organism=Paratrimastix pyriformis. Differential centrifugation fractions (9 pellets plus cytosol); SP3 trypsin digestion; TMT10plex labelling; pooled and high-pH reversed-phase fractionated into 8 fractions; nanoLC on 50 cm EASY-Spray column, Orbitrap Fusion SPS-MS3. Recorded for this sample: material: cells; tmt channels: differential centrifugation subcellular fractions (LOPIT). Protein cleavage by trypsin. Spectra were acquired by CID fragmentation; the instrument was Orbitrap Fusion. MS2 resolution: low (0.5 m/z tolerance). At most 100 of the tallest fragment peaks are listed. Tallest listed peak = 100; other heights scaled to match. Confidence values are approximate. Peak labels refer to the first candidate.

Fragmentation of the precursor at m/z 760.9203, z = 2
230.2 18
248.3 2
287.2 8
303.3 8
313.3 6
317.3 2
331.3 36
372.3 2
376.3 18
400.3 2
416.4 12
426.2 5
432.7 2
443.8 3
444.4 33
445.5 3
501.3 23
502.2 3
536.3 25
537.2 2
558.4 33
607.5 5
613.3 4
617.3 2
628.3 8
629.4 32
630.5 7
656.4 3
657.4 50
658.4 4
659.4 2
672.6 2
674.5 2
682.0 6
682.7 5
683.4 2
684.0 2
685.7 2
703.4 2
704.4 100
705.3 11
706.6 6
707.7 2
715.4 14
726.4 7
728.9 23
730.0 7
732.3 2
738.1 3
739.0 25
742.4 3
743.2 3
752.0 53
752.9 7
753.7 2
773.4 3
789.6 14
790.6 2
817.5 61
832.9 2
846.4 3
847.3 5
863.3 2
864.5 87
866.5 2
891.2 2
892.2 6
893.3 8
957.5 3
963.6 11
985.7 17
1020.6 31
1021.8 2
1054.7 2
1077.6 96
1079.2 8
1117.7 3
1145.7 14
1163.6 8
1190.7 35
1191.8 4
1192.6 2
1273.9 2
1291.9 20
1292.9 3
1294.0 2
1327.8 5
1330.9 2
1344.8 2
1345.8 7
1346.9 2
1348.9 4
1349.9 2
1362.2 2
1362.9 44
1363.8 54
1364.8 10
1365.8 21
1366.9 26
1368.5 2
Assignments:
303.3  a1
331.3  b1
376.3  y1
416.4  a2
426.2  b2-H2O
432.7  y5^2+
444.4  b2
445.5  b2 M+1
501.3  b3
502.2  b3 M+1
536.3  y2
537.2  y2 M+1
558.4  b4
607.5  y3
657.4  b5
658.4  b5 M+1
704.4  y4
705.3  y4 M+1
752.0  p-H2O^2+
789.6  a6
817.5  b6
864.5  y5
963.6  y6
985.7  b8
1020.6  y7
1021.8  y7 M+1
1077.6  y8
1145.7  b9
1190.7  y9
1191.8  y9 M+1
Match: [TMT6plex]-TIGGVC[Carbamidomethyl]PAC[Carbamidomethyl]K[TMT6plex]
Certainty: secure
Modified residues: a TMT 6/10/11-plex tag on the N-terminus, carbamidomethylation on C6, carbamidomethylation on C9 and a TMT 6/10/11-plex tag on K10
Bonds covered: 9 of 9
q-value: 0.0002
Neutral mass: 1519.826 Da